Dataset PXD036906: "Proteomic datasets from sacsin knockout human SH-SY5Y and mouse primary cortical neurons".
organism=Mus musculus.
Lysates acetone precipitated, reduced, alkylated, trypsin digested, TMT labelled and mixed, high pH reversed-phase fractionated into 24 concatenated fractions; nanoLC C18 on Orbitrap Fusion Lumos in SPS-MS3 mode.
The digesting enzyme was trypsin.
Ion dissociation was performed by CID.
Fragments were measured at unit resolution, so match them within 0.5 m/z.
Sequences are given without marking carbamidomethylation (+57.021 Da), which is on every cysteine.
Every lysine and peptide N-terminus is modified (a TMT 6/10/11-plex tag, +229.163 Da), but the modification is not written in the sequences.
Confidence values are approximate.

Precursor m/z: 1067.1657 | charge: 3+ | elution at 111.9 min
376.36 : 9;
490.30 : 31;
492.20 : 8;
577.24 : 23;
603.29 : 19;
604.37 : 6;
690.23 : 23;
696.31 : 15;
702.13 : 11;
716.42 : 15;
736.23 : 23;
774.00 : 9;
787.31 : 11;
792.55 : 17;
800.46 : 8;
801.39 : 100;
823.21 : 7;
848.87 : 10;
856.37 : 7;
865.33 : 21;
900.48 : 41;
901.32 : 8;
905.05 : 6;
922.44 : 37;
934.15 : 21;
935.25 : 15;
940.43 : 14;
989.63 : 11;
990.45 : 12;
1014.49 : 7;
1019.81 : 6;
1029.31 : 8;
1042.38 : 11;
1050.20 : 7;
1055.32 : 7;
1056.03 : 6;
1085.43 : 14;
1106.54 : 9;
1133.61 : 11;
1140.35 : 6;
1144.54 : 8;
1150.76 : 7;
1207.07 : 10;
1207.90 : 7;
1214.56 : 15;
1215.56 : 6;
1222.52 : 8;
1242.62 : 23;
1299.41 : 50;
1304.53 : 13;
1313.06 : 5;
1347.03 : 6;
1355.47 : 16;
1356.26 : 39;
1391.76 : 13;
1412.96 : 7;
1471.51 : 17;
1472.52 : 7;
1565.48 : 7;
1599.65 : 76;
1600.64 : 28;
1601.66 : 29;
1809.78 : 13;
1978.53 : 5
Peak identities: 376.36: y1 +K; 490.30: y2 +N; 603.29: y3 +I; 716.42: y4 +L; 1106.54: y8; 1391.76: y11 +AVD; 696.31: y11++; 1019.81: y17++; 1085.43: y18++ +M; 690.23: b4; 934.15: b6 +DE; 905.05: b14++; 940.43: b15++ +A; 1978.53: b16 +V; 989.63: b16++; 1207.07: b20++; 1242.62: b21++ +A; 1299.41: b22++ +L; 1355.47: b23++ +I; 1412.96: b24++ +N; 1014.49: b7-NH3; 1144.54: b8-H2O; 774.00: b12-H2O++; 787.31: y5 or b5-H2O; 1133.61: y19++ or b19++; 604.37: y3 13C; 935.25: b6 13C
Call: GNCEDEPMDSTVEDAVDGDFALINK (99%)
Modified residues: only the fixed ones | Precursor error: +0.4 ppm | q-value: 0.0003 | From protein: Arginyl-tRNA--protein transferase 1 (Ate1, Q9Z2A5) | Protein positions: 109-133 | Order taken from the database: G1-E4, D5-E6, D9-D14, G18-F20